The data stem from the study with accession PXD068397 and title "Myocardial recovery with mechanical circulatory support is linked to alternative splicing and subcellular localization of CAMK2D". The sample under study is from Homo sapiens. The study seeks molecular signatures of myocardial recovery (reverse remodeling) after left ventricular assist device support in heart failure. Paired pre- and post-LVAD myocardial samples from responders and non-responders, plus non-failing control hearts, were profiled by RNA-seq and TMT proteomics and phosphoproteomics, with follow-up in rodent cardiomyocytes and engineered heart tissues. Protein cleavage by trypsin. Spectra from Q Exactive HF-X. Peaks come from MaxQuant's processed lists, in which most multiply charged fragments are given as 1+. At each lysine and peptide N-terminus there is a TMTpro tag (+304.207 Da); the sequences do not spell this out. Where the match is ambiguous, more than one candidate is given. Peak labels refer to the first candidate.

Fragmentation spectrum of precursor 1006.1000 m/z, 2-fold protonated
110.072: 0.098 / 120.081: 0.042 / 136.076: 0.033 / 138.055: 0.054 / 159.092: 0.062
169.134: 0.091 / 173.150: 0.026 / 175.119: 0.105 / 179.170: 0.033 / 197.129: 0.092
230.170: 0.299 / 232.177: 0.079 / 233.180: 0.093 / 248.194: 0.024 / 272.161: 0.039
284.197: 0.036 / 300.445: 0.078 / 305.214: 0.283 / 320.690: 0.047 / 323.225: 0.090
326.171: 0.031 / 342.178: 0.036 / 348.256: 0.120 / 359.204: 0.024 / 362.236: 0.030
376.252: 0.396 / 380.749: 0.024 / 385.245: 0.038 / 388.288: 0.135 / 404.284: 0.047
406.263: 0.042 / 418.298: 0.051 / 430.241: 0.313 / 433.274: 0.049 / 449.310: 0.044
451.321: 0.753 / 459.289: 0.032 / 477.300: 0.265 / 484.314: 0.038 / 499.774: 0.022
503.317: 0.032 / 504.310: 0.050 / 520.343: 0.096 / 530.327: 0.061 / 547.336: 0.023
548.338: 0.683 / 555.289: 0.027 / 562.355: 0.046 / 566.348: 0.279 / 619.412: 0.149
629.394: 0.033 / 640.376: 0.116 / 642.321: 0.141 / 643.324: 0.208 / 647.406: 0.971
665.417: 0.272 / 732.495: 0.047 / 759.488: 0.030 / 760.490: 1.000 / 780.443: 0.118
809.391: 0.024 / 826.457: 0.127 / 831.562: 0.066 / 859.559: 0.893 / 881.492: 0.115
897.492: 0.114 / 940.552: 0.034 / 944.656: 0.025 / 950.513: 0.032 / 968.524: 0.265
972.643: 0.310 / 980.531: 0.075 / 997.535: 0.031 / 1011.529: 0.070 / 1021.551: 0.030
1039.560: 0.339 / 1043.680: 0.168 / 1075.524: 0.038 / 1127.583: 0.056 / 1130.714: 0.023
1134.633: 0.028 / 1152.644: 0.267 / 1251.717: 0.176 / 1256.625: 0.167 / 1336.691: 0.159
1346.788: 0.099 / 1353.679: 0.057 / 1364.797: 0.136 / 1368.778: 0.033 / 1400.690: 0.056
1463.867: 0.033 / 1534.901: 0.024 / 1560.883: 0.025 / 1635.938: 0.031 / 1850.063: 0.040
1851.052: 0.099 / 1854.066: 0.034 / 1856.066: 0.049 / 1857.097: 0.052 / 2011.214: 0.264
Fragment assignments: y1 at 451.321; y2 at 566.348; y3 at 665.417; y4 at 780.443; y5 at 881.492; y6 at 968.524; y7 at 1039.560; y8 at 1152.644; y9 at 1251.717; y10 at 1364.797; y11 at 1463.867; y12 at 1534.901; y13 at 1635.938; b1 at 376.252; b2 at 477.300; b3 at 548.338; b4 at 647.406; b5 at 760.490; b6 at 859.559; b7 at 972.643; b8 at 1043.680; b9 at 1130.714; b11 at 1346.788; b13 at 1560.883; y6-H2O at 950.513; y7-H2O at 1021.551; y8-H2O at 1134.633; b2-H2O at 459.289; b3-H2O at 530.327; b4-H2O at 629.394; a1 at 348.256; a2 at 449.310; a3 at 520.343; a4 at 619.412; a5 at 732.495; a6 at 831.562; int(TAV) at 272.161; int(AVL) at 284.197; int(TAVL) at 385.245; intact tag at 305.214
Candidates, best first: {"ATAVLVIASTDVDK": 0.99}
Elemental formula: C77[13C]14H157N17[15N]4O28 | Calculated mass: 2010.1858 Da | Error: -0.2 ppm | Matched intensity: 66% | Measured neutral mass: 2010.185 Da